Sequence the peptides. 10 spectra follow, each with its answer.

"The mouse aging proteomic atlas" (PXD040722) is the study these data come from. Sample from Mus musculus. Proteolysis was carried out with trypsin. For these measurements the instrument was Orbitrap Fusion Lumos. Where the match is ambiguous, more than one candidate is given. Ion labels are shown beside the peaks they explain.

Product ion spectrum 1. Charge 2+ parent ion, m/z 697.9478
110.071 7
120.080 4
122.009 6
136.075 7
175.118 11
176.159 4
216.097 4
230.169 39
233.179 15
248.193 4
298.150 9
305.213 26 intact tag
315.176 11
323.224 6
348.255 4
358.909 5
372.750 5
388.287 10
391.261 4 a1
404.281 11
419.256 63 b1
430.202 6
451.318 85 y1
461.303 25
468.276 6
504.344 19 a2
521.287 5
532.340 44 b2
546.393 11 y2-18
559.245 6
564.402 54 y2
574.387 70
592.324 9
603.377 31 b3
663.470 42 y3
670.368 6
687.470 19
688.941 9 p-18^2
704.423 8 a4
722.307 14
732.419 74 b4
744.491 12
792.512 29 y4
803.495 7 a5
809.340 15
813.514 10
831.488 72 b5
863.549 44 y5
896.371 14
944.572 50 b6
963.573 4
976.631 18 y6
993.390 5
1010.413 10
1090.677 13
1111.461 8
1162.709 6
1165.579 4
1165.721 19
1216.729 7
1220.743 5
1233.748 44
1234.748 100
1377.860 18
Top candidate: (+304.21)-NIAEVIK(+304.21)
Confidence: very strong, 99%
Calculated mass: 1393.8790 Da | Source protein: Leiomodin-2 (Lmod2, Q3UHZ5) | Protein positions: 461-467 | Order not fixed by the main ion series: none

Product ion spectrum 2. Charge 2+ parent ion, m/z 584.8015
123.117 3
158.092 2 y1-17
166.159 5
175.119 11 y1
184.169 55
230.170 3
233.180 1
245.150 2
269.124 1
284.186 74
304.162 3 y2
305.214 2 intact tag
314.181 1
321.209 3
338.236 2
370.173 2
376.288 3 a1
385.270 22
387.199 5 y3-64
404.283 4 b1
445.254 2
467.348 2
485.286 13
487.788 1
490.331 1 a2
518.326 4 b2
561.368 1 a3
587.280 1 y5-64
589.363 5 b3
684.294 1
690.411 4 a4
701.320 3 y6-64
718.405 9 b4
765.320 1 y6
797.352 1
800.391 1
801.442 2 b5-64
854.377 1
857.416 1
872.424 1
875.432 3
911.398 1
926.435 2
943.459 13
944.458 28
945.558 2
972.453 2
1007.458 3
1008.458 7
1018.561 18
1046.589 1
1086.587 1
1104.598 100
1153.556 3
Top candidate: (+304.21)-VNAEM(+15.99)ER
Confidence: strong, 90%
Calculated mass: 1167.5879 Da | Source protein: Laminin subunit alpha-1 (Lama1, P19137) | Protein positions: 1650-1656 | Order not fixed by the main ion series: none

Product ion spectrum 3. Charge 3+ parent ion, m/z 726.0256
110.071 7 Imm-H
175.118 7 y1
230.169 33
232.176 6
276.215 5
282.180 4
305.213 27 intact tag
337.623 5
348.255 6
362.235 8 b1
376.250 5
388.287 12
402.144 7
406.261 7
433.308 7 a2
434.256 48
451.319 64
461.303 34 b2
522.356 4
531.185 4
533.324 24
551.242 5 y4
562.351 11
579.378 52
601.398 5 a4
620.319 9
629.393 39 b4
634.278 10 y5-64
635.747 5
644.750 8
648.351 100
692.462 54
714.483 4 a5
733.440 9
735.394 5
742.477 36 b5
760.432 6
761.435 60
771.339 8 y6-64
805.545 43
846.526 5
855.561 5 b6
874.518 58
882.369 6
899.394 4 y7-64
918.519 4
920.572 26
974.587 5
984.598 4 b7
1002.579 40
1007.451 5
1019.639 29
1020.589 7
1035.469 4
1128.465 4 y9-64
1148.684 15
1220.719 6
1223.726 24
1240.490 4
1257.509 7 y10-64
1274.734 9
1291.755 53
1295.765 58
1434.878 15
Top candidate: [+304.2071]-GVPALIENDQHM[+15.9949]NC[+45.9877]IR
Confidence: strong, 90%
Source protein: Glycogen debranching enzyme (Agl, F8VPN4) | Protein positions: 270-285

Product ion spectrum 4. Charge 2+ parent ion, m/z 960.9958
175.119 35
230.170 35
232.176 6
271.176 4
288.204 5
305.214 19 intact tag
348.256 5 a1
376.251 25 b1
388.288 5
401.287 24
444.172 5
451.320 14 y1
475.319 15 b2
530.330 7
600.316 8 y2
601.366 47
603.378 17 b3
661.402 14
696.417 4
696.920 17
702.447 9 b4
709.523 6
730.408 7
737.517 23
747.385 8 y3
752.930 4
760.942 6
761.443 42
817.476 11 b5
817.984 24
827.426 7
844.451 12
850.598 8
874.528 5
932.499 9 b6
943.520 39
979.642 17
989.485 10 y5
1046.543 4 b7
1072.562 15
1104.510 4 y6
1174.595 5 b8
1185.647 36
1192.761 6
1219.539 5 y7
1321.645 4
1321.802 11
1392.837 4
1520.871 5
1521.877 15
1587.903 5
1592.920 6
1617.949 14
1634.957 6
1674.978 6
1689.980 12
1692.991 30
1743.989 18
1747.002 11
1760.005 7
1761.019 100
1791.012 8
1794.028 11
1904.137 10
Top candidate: [+304.2071]-AVQVDDNQFC[+45.9877]K[+304.2071]
Confidence: strong, 90%
Source protein: Suppressor of IKBKE 1 (Sike1, Q9CPR7) | Protein positions: 155-165

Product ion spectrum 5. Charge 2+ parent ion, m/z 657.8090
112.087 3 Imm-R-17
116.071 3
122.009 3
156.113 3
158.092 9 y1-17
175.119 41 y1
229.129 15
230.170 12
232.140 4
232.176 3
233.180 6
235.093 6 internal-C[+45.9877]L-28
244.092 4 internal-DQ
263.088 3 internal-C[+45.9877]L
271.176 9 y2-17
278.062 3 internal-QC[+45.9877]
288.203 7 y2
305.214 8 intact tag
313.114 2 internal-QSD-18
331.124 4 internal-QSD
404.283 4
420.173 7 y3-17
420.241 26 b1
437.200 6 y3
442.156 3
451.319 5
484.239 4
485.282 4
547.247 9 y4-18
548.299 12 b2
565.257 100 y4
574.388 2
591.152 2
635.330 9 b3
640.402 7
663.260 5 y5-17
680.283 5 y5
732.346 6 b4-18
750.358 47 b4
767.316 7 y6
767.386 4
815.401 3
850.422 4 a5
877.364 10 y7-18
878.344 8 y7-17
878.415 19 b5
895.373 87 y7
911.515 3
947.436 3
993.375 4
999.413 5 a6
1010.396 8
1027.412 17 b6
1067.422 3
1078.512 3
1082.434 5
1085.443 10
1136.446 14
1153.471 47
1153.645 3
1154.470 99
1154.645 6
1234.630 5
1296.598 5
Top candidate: [+304.2071]-DQSDQC[+45.9877]LR
Confidence: strong, 90%
Source protein: Methylcrotonoyl-CoA carboxylase subunit alpha, mitochondrial (Mccc1, Q99MR8) | Protein positions: 181-188

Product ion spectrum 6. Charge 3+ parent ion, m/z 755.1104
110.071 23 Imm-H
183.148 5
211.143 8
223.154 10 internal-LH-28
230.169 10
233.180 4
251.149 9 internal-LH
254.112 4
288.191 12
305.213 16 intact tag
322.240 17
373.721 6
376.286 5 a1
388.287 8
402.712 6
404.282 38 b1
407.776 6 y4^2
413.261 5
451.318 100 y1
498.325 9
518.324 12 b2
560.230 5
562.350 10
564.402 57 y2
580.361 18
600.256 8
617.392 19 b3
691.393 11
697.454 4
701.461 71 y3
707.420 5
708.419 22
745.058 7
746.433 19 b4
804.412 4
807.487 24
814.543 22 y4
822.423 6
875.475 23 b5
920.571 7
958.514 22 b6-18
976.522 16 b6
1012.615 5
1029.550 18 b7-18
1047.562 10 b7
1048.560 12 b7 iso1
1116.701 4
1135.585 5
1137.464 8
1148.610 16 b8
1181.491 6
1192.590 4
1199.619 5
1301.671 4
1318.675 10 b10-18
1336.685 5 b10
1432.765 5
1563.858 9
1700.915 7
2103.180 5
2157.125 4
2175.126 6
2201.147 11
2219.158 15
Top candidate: (+304.21)-VNVEETATSTILHIK(+304.21)
Confidence: very strong, 99%
Calculated mass: 2262.3080 Da | Source protein: Titin (Ttn, A2ASS6) | Protein positions: 26147-26161 | Order not fixed by the main ion series: S9-T10

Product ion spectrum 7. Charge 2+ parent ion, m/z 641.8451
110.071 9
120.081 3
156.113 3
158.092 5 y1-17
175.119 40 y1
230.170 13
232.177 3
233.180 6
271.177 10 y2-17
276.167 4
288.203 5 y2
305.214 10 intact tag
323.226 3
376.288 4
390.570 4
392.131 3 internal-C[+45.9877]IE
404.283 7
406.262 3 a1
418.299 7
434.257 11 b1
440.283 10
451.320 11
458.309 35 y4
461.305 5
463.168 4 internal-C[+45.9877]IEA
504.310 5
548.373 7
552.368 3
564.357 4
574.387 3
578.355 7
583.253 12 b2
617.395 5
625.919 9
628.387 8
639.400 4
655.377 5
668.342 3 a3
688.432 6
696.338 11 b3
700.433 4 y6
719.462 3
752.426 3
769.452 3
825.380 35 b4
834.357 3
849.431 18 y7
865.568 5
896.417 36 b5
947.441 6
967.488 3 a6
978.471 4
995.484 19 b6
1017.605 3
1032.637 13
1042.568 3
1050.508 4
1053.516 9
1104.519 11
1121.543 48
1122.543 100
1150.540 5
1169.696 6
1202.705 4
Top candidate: [+304.2071]-EC[+45.9877]IEAVIR
Confidence: strong, 90%
Source protein: Alanine aminotransferase 1 (Gpt, Q8QZR5) | Protein positions: 253-260

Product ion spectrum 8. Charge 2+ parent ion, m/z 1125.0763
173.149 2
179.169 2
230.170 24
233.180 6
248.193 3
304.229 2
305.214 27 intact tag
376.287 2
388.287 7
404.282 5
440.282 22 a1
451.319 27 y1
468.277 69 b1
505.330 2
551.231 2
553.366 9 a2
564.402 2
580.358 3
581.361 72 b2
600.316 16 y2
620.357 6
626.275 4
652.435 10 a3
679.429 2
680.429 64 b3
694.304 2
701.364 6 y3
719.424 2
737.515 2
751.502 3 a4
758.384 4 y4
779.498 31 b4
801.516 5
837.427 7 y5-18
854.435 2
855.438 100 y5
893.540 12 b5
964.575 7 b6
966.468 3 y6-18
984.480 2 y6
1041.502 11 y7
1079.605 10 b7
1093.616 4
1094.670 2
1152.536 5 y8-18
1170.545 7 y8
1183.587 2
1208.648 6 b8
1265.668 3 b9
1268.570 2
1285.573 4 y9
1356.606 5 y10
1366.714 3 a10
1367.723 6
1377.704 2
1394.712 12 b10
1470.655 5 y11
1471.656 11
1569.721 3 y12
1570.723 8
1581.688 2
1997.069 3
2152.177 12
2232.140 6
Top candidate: [+304.2071]-YLVVNADEGEPGTC[+45.9877]K[+304.2071]
Confidence: strong, 90%
Source protein: NADH dehydrogenase [ubiquinone] flavoprotein 1, mitochondrial (Ndufv1, Q91YT0) | Protein positions: 112-126

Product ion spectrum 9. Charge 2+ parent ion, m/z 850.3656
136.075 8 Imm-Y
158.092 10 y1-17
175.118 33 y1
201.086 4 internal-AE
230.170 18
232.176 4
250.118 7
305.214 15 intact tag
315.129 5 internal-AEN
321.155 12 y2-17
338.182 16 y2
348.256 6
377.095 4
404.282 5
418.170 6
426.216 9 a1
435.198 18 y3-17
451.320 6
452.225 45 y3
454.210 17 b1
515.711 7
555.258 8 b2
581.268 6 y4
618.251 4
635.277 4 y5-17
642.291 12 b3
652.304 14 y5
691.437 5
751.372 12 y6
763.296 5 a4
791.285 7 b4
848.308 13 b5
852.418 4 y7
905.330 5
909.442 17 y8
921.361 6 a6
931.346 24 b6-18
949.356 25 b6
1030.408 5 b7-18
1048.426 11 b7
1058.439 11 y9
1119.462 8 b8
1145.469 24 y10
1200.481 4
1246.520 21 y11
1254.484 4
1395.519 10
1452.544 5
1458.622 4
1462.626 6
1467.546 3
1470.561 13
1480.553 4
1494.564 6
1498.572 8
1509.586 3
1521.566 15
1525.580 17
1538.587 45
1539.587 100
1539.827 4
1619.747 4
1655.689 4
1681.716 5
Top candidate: [+304.2071]-C[+45.9877]TSC[+45.9877]GTVAENYR
Confidence: strong, 90%
Source protein: NAD-dependent protein deacylase sirtuin-5, mitochondrial (Sirt5, Q8K2C6) | Protein positions: 166-177

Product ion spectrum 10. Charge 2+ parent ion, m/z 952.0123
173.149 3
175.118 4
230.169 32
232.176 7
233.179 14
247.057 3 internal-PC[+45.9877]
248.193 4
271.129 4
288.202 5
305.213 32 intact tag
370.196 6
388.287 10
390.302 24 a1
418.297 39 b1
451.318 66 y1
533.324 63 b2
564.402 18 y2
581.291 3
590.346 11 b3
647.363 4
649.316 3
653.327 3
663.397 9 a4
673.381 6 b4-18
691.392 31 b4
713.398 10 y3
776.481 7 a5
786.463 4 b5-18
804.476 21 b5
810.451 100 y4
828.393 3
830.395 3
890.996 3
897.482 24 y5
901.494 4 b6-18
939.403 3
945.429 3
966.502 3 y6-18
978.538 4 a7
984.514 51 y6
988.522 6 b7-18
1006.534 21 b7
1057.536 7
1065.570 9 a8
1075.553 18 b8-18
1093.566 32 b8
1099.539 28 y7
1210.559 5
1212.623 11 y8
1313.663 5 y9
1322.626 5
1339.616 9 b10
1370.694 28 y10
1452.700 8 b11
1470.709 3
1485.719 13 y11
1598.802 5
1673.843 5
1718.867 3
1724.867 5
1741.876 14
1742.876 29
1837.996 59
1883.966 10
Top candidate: [+304.2071]-IDGTIDSSPC[+45.9877]LK[+304.2071]
Confidence: strong, 90%
Source protein: Ryanodine receptor 2 (Ryr2, E9Q401) | Protein positions: 1273-1284